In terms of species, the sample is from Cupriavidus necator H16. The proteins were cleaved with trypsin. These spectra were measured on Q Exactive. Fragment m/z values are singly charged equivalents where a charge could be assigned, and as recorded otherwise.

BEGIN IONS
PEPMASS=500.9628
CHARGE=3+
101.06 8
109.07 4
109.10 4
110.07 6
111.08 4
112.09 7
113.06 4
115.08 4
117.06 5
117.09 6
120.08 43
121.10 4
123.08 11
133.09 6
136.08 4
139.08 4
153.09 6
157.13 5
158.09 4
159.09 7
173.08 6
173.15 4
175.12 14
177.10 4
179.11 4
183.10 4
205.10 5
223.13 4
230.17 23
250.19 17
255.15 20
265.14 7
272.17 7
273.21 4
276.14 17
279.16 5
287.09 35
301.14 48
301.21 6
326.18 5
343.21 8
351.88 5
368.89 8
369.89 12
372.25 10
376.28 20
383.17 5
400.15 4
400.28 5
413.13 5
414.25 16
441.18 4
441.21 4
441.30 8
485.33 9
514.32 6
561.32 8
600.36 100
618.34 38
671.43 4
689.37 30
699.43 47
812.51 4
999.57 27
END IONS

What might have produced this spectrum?
  (tmt)-AAIDVLAGFAAPR, 0.99

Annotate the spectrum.
600.36 is b4, 699.43 is b5, 120.08 is imm F, 618.34 is y6, 689.37 is y7, 230.17 is cleaved tag, 255.15 is y2-17, 276.14 is int AGF, 414.25 is y4, 175.12 is y1, 372.25 is b2, 485.33 is b3, 343.21 is y3, 561.32 is y5, 272.17 is y2, 112.09 is imm R-17, 301.21 is b1, 326.18 is y3-17, 205.10 is int GF, 177.10 is int GF-28, 273.21 is a1, 812.51 is b6, 671.43 is a5, 158.09 is y1-17

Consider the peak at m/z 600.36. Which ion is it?
What appears at m/z 600.36 is b4, namely the first 4 residues (AAID), charge 1+.